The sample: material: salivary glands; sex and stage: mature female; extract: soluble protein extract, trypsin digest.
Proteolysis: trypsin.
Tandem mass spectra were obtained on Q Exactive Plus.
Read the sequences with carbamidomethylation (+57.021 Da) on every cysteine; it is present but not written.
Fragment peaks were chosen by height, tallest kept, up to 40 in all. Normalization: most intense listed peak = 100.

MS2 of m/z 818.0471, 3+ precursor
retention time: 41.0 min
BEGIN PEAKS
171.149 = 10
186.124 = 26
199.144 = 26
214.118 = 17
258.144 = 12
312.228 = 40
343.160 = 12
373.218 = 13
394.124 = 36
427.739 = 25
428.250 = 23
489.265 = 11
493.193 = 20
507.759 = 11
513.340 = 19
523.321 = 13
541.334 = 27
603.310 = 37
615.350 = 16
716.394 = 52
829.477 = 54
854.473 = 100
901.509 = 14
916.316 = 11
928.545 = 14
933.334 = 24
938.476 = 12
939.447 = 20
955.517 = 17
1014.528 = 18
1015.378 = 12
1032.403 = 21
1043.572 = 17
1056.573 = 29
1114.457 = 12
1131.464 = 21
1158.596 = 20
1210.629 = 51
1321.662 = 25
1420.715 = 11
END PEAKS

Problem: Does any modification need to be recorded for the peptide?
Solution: No.

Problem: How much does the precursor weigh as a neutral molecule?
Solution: Take the m/z, subtract 1.00728, multiply what remains by 3, and you get 2451.119 Da.

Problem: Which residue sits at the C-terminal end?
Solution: Lysine (K).

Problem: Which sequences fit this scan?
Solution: NVNSDCNEVVYDDVILNNVEK (high)

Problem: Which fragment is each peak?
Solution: y4 at 489.27, y5 at 603.31, y6 at 716.39, y7 at 829.48, y8 at 928.55, y9 at 1043.57, y10 at 1158.60, y11 at 1321.66, b2 at 214.12, b8 at 933.33, b9 at 1032.40, b10 at 1131.46, y2-H2O at 258.14, b8-NH3 at 916.32, b9-NH3 at 1015.38, a2 at 186.12, internal VV-CO at 171.15, internal VV at 199.14, internal NEV at 343.16, internal YDD at 394.12, internal VYDD at 493.19